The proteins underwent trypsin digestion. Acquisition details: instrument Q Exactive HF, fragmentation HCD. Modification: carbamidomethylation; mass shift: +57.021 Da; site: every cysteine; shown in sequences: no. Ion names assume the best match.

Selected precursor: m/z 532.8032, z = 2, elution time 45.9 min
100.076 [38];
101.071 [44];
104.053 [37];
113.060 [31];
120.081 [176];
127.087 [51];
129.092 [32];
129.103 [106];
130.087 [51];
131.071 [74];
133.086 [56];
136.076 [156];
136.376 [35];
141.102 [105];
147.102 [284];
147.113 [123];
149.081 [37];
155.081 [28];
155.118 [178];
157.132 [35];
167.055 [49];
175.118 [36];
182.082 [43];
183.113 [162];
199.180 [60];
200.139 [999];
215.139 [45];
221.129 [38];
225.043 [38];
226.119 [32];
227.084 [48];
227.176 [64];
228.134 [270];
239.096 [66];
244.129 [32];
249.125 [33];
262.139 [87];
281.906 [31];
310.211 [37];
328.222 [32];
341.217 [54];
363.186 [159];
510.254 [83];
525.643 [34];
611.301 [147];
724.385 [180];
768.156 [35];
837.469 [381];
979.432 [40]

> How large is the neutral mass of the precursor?
1063.592 Da, i.e. (m/z − 1.00728) × 2.

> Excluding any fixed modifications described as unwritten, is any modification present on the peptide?
The answer is no.

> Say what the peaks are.
y1 +K (147.113), y2 +D (262.139), y3 +T (363.186), y4 +F (510.254), y5 +T (611.301), y6 +L (724.385), y7 +L (837.469), b2 +NI (228.134), b3 +L (341.217), y1-H2O (129.103), y1-NH3 (130.087), y2-H2O (244.129), a2 (200.139), internal IL-CO (199.180), internal LT (215.139), internal IL (227.176), internal LLT-H2O (310.211), internal LLT (328.222), F immonium (120.081)

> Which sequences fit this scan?
1) NILLTFTDK (prob. 0.99)

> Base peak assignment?
The ion at m/z 200.139 is a2, corresponding to the first 2 residues (NI), charge 1+, minus CO.

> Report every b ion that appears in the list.
b2 and b3.

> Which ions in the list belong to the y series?
y1, y2, y3, y4, y5, y6 and y7.